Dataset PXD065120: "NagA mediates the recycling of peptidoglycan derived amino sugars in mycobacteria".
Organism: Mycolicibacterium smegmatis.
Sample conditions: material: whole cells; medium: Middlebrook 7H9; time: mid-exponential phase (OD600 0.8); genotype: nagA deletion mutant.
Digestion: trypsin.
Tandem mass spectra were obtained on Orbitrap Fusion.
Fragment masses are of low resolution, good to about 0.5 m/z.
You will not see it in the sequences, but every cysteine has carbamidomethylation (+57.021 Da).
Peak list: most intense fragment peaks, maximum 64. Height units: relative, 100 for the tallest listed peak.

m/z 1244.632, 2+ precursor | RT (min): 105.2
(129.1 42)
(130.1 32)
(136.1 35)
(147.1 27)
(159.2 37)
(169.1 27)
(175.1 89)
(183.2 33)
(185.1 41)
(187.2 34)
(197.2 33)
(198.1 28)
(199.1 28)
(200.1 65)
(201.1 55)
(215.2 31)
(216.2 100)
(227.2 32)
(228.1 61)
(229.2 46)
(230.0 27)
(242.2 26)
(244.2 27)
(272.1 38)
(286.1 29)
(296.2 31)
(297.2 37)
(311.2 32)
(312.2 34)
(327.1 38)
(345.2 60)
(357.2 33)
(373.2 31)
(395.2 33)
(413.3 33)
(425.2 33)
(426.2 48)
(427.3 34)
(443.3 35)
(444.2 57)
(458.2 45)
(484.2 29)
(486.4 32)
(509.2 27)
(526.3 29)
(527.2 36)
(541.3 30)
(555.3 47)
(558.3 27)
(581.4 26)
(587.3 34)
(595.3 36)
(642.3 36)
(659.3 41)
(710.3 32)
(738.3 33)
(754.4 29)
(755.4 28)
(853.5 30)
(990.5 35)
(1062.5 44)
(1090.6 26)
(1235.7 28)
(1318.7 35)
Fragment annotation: 147.1: y1, 738.3: y6, 853.5: y7, 990.5: y8, 1318.7: y12, 216.2: b2, 345.2: b3, 444.2: b4, 659.3: b6, 199.1: b2-NH3, 327.1: b3-H2O, 426.2: b4-H2O, 555.3: b5-NH3, 754.4: b7-H2O, 1235.7: prec-H2O^2
Sequences that fit: {"NTEVQSIITALGTGIHDEFDISK": "highly likely"}
Modified residues: none
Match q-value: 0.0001
Protein's organism: Mycolicibacterium smegmatis
Neutral mass: 2487.249 Da